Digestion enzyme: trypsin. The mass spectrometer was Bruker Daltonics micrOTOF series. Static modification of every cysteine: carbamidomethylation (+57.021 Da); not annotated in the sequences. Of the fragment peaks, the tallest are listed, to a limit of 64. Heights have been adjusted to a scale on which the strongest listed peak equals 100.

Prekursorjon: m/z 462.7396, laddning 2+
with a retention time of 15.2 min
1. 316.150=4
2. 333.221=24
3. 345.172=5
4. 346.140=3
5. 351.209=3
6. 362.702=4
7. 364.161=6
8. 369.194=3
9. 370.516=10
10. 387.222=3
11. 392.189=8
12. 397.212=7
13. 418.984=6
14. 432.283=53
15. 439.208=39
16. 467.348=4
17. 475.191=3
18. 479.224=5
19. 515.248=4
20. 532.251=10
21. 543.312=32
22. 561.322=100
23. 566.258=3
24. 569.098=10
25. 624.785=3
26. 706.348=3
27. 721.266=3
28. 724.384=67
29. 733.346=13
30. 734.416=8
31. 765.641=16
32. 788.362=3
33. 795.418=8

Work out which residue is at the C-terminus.
Lysine (K)

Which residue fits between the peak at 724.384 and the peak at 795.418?
Spacing 71.034 -> alanine (A), residue mass 71.037.

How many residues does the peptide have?
The peptide has 8 residues.

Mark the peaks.
432.283 y4 | 561.322 y5 | 724.384 y6 | 362.702 y6(2+) | 795.418 y7 | 543.312 y5-H2O | 346.140 b3-H2O | 475.191 b4-H2O | 316.150 int EVS

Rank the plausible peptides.
1. EAYEVSVK: highly likely

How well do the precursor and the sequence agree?
Calculation gives m/z 462.7373, hence an error of +5.0 ppm.

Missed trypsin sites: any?
No missed cleavages.